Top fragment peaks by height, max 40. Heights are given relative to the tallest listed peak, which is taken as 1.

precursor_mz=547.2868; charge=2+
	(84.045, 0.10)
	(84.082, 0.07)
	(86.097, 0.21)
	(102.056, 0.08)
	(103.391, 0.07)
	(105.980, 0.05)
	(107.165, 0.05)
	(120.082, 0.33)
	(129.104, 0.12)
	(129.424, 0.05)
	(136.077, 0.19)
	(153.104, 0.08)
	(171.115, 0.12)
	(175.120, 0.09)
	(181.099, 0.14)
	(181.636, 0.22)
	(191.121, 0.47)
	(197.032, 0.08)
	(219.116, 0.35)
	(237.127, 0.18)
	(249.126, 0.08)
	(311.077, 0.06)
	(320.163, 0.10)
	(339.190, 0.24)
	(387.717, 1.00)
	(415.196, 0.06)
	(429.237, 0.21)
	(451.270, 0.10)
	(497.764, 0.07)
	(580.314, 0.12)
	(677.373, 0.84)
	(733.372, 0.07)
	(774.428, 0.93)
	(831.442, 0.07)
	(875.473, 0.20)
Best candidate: AFTPPEYLR [almost certain]
Error: -1.2 ppm | Intensity explained: 79% | Cleavages seen: 6 of 8 | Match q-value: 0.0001 | Measured neutral mass: 1092.559 Da | Cleavage: one end was not made by the enzyme | Order taken from the database: A1-F2, Y7-L8
Annotation: y1 at 175.120, y3 at 451.270, y4 at 580.314, y5 at 677.373, y5(2+) at 339.190, y6 at 774.428, y6(2+) at 387.717, y7 at 875.473, b2 at 219.116, b3 at 320.163, y7-H2O(2+) at 429.237, a2 at 191.121, int FT at 249.126, immonium E-H2O at 84.045, immonium L/I at 86.097, immonium E at 102.056, immonium F at 120.082, immonium Y at 136.077

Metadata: Taxon: Arabidopsis thaliana. Immunoprecipitation of tagged DCS proteins, on-bead Lys-C/trypsin digestion, StageTip cleanup; Easy-nLC 1200 with a 35 cm C18 column, 75 min gradient; Orbitrap Eclipse DDA with HCD fragmentation and ion-trap MS2. Experimental condition: genotype: DCS1 overexpression (YFP tag); treatment: immunoprecipitation bait DCS1 (YFP tag). Proteolysis was carried out with trypsin. Acquired with HCD fragmentation.